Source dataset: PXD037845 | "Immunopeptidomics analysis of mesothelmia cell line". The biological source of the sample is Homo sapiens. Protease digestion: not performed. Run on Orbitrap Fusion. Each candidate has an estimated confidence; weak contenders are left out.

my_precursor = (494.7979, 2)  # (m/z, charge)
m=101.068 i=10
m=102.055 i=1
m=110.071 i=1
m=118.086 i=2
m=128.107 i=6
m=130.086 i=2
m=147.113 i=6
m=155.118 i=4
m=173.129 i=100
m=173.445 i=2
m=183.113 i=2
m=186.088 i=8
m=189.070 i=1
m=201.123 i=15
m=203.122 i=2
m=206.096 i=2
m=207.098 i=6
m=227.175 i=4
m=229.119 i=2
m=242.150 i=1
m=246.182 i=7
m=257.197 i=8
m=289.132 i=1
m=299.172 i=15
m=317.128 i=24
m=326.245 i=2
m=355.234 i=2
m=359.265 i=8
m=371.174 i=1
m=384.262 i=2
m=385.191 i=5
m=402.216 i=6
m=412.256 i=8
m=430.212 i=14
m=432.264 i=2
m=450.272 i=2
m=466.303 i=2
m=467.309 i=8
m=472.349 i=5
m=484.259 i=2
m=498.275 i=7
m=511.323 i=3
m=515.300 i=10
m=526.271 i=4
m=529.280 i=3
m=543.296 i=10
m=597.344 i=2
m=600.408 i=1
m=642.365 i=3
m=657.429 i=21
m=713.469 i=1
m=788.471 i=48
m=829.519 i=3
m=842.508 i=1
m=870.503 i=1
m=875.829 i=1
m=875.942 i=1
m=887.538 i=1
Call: TVMGQLLVK [high, 99%]
PTMs: none
Molecular formula: C44H81N11O12S
Error: +2.6 ppm
Share of listed intensity explained: 70%
Protein match: Limb region 1 protein homolog (LMBR1, Q8WVP7)
Precursor neutral mass: 987.581 Da
Order not fixed by the main ion series: none
Ion assignments:
m=101.068 i=10 ?
m=102.055 i=1 ?
m=110.071 i=1 ?
m=118.086 i=2 ?
m=128.107 i=6 ?
m=130.086 i=2 y1-NH3
m=147.113 i=6 y1
m=155.118 i=4 ?
m=173.129 i=100 a2
m=173.445 i=2 ?
m=183.113 i=2 b2-H2O
m=186.088 i=8 GQ internal
m=189.070 i=1 MG internal
m=201.123 i=15 b2
m=203.122 i=2 ?
m=206.096 i=2 ?
m=207.098 i=6 ?
m=227.175 i=4 LL internal
m=229.119 i=2 ?
m=242.150 i=1 QL internal
m=246.182 i=7 y2
m=257.197 i=8 ?
m=289.132 i=1 ?
m=299.172 i=15 GQL internal
m=317.128 i=24 MGQ internal
m=326.245 i=2 LLV internal
m=355.234 i=2 QLL internal
m=359.265 i=8 y3
m=371.174 i=1 b4-H2O
m=384.262 i=2 ?
m=385.191 i=5 ?
m=402.216 i=6 ?
m=412.256 i=8 GQLL internal
m=430.212 i=14 MGQL internal
m=432.264 i=2 ?
m=450.272 i=2 ?
m=466.303 i=2 ?
m=467.309 i=8 ?
m=472.349 i=5 y4
m=484.259 i=2 ?
m=498.275 i=7 ?
m=511.323 i=3 ?
m=515.300 i=10 ?
m=526.271 i=4 ?
m=529.280 i=3 ?
m=543.296 i=10 ?
m=597.344 i=2 ?
m=600.408 i=1 y5
m=642.365 i=3 ?
m=657.429 i=21 y6
m=713.469 i=1 ?
m=788.471 i=48 y7
m=829.519 i=3 ?
m=842.508 i=1 ?
m=870.503 i=1 ?
m=875.829 i=1 ?
m=875.942 i=1 ?
m=887.538 i=1 y8